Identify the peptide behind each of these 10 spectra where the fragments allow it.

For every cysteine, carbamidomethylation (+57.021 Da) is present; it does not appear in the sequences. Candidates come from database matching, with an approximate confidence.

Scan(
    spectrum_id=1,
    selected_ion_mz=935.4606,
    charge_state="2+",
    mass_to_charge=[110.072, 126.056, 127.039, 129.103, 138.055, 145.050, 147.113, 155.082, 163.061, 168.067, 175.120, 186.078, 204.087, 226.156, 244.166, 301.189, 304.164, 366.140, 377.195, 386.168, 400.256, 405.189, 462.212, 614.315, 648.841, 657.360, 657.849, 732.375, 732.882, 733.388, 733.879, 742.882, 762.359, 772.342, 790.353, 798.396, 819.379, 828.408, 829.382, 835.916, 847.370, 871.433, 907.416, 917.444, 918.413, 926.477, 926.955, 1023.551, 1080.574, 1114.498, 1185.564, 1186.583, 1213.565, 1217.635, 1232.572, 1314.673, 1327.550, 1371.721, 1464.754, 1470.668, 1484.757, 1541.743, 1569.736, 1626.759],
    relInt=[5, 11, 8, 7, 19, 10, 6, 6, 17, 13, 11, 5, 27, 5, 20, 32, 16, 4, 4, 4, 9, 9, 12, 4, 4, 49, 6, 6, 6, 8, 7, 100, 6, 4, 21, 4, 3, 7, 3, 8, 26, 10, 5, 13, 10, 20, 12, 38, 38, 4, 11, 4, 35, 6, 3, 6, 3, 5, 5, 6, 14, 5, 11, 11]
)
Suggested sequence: GAAGEP(+15.99)GPHGPP(+15.99)GVP(+15.99)GSVGPK
Certainty: 70%
Fragment annotation: Imm-H = 110.072, y1-H2O = 129.103, y1 = 147.113, internal GP = 155.082, y2-H2O = 226.156, y2 = 244.166, y3 = 301.189, b5 = 386.168, y4 = 400.256, internal P(+15.99)GPH = 405.189, internal P(+15.99)GPHG = 462.212, y14-H2O++ = 648.841, y7 = 657.360, y14++ = 657.849, y16-H2O++ = 733.879, y16++ = 742.882, a9 = 762.359, b9-H2O = 772.342, b9 = 790.353, y17-H2O++ = 798.396, a10 = 819.379, y18++ = 835.916, b10 = 847.370, y19++ = 871.433, precursor-NH3++ = 926.955, y11 = 1023.551, y12 = 1080.574, b13 = 1114.498, a14 = 1185.564, b14 = 1213.565, y13 = 1217.635, y15 = 1371.721, b17 = 1470.668, y16 = 1484.757, a18 = 1541.743, b18 = 1569.736, b19 = 1626.759

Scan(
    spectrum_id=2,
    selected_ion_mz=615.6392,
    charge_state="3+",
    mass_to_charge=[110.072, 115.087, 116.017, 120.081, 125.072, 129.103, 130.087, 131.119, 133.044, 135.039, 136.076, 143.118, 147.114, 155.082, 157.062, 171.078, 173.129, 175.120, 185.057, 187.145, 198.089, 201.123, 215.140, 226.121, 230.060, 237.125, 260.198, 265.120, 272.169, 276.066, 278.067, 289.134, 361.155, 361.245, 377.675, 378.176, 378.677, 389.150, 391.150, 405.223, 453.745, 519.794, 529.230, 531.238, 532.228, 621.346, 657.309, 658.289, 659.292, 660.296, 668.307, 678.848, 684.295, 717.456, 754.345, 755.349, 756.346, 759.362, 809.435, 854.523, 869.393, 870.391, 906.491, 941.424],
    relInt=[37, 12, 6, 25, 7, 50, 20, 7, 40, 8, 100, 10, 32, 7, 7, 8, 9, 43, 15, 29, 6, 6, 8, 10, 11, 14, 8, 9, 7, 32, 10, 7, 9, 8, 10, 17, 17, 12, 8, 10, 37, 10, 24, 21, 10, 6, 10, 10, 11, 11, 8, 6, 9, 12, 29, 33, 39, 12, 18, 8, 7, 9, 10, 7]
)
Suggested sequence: QSLCDGQW(+15.99)HSVAVTIK
Certainty: 35%
Fragment annotation: Imm-H = 110.072, y1-H2O = 129.103, y1-NH3 = 130.087, Imm-C(cam) = 133.044, y1 = 147.114, b2-H2O = 198.089, y2 = 260.198, y3 = 361.245, y9-H2O++ = 519.794, y11++ = 621.346, y12++ = 678.848, b12-H2O++ = 684.295, y7 = 717.456, y8 = 854.523

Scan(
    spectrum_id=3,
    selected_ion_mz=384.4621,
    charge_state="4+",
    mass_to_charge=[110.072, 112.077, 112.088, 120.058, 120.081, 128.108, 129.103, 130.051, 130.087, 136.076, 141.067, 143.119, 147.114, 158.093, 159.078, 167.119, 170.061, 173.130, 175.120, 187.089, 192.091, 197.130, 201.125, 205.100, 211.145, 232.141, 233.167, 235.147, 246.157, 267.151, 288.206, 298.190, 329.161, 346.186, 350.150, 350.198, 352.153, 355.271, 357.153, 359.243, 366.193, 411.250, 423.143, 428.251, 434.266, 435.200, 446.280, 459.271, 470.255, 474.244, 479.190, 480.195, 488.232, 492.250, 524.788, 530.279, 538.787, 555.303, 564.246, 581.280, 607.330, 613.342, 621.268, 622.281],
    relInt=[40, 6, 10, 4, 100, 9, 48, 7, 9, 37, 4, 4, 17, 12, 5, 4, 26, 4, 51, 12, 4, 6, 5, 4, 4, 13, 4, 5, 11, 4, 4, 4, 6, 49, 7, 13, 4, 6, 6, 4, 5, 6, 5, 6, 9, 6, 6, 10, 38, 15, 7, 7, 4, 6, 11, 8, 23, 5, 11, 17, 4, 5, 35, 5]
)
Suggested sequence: (+42.01)-RVEQIRDHINGR
Certainty: 85%
Fragment annotation: Imm-H = 110.072, Imm-R-NH3 = 112.088, y1-NH3 = 158.093, y1 = 175.120, y2 = 232.141, b2 = 298.190, y3-NH3 = 329.161, y3 = 346.186, y4 = 459.271, b7++ = 470.255, b8-NH3++ = 530.279, b8++ = 538.787

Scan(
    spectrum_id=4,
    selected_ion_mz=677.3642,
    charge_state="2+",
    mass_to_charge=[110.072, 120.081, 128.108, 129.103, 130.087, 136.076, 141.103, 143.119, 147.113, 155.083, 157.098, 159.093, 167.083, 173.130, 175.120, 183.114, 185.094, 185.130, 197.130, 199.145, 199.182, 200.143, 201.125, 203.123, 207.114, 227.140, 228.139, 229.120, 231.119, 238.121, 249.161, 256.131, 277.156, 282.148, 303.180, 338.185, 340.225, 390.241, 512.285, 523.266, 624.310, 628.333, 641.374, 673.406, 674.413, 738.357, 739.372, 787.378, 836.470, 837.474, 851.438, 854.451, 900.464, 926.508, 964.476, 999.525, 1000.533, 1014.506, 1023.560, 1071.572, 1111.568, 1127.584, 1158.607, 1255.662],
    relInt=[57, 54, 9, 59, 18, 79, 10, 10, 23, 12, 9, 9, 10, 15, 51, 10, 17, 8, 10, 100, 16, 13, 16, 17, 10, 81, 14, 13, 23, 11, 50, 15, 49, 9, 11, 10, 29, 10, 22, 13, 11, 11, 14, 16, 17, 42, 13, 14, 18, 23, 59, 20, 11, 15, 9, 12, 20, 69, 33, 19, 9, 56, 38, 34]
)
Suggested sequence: (+42.01)-AILYLNTGYQR
Certainty: 80%
Fragment annotation: Imm-Y = 136.076, y1 = 175.120, a2 = 199.145, b2 = 227.140, y2 = 303.180, b3 = 340.225, internal ILY = 390.241, y4 = 523.266, y5 = 624.310, y6 = 738.357, y7 = 851.438, y8 = 1014.506, y9 = 1127.584

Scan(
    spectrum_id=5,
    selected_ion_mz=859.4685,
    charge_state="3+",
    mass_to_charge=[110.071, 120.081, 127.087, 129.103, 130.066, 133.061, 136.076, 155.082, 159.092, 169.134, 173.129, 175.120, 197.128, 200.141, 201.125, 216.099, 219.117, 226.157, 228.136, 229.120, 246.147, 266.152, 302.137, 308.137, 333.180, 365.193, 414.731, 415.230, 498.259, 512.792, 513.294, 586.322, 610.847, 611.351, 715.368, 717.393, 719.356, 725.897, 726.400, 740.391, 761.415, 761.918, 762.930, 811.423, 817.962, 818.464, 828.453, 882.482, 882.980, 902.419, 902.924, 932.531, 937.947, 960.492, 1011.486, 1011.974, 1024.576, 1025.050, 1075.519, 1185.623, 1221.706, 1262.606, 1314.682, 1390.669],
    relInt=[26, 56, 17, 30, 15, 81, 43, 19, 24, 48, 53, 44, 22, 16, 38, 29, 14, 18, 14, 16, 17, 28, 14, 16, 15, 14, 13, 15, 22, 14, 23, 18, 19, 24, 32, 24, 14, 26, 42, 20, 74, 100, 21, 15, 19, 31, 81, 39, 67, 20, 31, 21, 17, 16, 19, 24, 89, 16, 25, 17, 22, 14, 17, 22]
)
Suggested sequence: NIHVNHIPVPVTEALEVQGPVSLN
Certainty: 99%
Fragment annotation: Imm-H = 110.071, y1 = 133.061, a2 = 200.141, b2 = 228.136, y2-NH3 = 229.120, y2 = 246.147, internal TEA = 302.137, y3 = 333.180, b3 = 365.193, b7++ = 414.731, internal PVTEA = 498.259, b9++ = 512.792, y6 = 586.322, b11++ = 610.847, b11++ 13C = 611.351, b6 = 715.368, b13-NH3++ = 717.393, b13++ = 725.897, b13++ 13C = 726.400, b14++ = 761.415, b14++ 13C = 761.918, b7-NH3 = 811.423, b15++ = 817.962, b15++ 13C = 818.464, b7 = 828.453, b16++ = 882.482, b16++ 13C = 882.980, b9 = 1024.576

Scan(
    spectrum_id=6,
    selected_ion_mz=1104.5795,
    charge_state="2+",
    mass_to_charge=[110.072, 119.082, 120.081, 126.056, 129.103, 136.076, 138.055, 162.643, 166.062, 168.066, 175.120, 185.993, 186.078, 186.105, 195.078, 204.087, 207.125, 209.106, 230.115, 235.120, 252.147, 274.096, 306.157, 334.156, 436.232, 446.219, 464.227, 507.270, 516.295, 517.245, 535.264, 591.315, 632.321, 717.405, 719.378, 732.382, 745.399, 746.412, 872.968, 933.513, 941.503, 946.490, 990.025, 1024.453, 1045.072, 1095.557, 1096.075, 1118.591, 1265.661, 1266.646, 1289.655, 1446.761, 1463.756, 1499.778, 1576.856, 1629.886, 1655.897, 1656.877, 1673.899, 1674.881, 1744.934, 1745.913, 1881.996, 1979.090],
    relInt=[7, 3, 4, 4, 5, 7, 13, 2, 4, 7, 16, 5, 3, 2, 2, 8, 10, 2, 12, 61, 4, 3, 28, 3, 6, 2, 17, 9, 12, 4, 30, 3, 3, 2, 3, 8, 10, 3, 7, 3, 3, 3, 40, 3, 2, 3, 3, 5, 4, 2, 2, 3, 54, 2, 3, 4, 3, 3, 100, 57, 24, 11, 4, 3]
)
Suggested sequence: TQPHAPIPTFGQTIQTTVDR
Certainty: 99%
Fragment annotation: Imm-H = 110.072, Imm-F = 120.081, y1 = 175.120, internal PH-CO = 207.125, internal HA = 209.106, b2 = 230.115, internal PH = 235.120, internal PHA = 306.157, a4 = 436.232, b4-H2O = 446.219, b4 = 464.227, a5 = 507.270, internal PHAPI = 516.295, b5-H2O = 517.245, b5 = 535.264, y5 = 591.315, b6 = 632.321, a7 = 717.405, y6 = 719.378, y13++ = 732.382, b7 = 745.399, y16++ = 872.968, y8 = 933.513, y17++ = 941.503, y18++ = 990.025, precursor-NH3++ = 1096.075, y10 = 1118.591, y11 = 1265.661, y13 = 1463.756, y14 = 1576.856, y15-H2O = 1655.897, y15-NH3 = 1656.877, y15 = 1673.899, y16 = 1744.934, y17 = 1881.996

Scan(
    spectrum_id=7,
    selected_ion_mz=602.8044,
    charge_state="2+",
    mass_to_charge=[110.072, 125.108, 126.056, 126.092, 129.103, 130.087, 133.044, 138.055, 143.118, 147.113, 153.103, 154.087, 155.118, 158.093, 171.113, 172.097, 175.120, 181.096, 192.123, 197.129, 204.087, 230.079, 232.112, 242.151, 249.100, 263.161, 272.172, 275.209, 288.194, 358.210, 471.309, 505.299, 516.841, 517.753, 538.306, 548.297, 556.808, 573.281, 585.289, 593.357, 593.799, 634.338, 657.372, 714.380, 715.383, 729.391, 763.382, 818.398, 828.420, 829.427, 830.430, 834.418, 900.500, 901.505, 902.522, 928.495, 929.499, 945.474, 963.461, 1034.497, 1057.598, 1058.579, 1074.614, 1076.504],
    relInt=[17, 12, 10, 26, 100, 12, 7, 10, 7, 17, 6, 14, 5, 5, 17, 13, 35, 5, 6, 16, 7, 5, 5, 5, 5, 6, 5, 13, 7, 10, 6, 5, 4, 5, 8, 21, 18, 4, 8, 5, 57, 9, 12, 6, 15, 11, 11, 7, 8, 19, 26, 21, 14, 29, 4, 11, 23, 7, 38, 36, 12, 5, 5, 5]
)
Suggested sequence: (+42.01)-KAEAEEAMKR
Certainty: 90%
Fragment annotation: a1 = 143.118, y1-NH3 = 158.093, b1 = 171.113, y1 = 175.120, b2 = 242.151, y4 = 505.299, y9++ = 517.753, precursor-H2O++ = 593.799, y5 = 634.338, y6 = 763.382, y7 = 834.418, y8 = 963.461, y9 = 1034.497

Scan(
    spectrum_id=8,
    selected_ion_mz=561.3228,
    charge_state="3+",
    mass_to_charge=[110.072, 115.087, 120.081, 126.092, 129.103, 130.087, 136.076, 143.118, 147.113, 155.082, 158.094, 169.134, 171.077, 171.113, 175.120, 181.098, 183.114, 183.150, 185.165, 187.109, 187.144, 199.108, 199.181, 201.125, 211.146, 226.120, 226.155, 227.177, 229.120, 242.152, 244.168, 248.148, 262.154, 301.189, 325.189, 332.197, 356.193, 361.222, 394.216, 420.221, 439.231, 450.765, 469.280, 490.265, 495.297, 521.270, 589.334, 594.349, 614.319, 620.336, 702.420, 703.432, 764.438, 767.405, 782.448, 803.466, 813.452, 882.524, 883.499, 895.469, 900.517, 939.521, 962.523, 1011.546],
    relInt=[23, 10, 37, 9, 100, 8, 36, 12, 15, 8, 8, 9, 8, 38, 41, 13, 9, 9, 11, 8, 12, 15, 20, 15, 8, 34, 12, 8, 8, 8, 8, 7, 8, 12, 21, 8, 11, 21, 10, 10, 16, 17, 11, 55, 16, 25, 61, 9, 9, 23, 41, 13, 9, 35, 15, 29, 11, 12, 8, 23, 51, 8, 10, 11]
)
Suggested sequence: (+42.01)-KVPQVSTPTLVEVSR
Certainty: 65%
Fragment annotation: a1 = 143.118, y1-NH3 = 158.094, b1 = 171.113, y1 = 175.120, b4++ = 248.148, y2 = 262.154, internal VPQ = 325.189, b6-H2O++ = 332.197, y3 = 361.222, y8++ = 450.765, y4 = 490.265, b4 = 495.297, y5 = 589.334, y11++ = 594.349, y6 = 702.420, b7-H2O = 764.438, b7 = 782.448, y7 = 803.466, y8-H2O = 882.524, y8-NH3 = 883.499, y8 = 900.517, b9-H2O = 962.523

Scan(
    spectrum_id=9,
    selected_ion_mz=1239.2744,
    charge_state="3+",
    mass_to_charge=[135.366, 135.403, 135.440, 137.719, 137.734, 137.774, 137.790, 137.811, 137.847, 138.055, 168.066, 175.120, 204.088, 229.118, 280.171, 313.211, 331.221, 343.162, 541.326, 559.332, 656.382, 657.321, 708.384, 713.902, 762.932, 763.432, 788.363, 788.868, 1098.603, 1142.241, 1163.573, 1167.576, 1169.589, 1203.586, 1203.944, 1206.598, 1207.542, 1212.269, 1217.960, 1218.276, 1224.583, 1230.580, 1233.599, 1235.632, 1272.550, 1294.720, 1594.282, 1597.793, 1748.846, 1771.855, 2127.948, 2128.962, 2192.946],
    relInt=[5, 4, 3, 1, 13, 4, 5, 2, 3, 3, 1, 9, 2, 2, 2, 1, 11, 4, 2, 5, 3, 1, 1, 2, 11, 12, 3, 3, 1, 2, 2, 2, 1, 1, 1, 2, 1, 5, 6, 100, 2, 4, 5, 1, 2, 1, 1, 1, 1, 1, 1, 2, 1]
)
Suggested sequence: VENVASSSGPM(+15.99)RW(+15.99)WQSQNDVNPVSLQLDLDRR
Certainty: 10%
Alternatives: VENVASSSGPM(+15.99)RWW(+15.99)QSQNDVNPVSLQLDLDRR - 10%; VENVASSSGPMRW(+15.99)W(+15.99)QSQNDVNPVSLQLDLDRR - 5%
Fragment annotation for the first candidate: y1 = 175.120, b2 = 229.118, y4++ = 280.171, y2-H2O = 313.211, y2 = 331.221, b3 = 343.162, y4-H2O = 541.326, y4 = 559.332, y13++ = 762.932, y13++ 13C = 763.432, y9-NH3 = 1098.603, b12-CH4SO = 1167.576, precursor-NH3+++ = 1233.599, y11-NH3 = 1294.720, b19-CH4SO = 2127.948, b19-CH4SO 13C = 2128.962

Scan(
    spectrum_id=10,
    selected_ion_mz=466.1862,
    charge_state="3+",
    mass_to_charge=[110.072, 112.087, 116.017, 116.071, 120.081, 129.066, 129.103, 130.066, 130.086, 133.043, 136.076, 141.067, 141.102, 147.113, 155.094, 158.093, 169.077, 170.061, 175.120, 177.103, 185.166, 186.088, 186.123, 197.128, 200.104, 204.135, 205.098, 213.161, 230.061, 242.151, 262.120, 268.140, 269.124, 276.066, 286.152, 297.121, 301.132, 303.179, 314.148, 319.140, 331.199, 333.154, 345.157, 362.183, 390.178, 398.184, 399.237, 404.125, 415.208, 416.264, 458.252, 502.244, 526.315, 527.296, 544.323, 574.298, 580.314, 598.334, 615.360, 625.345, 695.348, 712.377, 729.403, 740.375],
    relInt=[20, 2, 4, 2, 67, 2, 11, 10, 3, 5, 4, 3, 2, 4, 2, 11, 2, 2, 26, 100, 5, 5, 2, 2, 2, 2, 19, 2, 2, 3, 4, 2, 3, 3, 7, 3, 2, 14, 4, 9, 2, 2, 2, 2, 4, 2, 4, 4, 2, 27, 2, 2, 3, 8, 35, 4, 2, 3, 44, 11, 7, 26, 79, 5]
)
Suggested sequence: CDQCAPYHW(+31.99)K
Certainty: 30%
Fragment annotation: Imm-H = 110.072, y1-H2O = 129.103, y1-NH3 = 130.086, a1 = 133.043, Imm-Y = 136.076, y1 = 147.113, b2 = 276.066, y4++ = 333.154, b3 = 404.125, y3 = 502.244

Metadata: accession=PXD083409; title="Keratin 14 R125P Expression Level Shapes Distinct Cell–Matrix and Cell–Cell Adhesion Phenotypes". Organism of origin: Homo sapiens. Digested with trypsin. For these measurements the instrument was Q Exactive HF.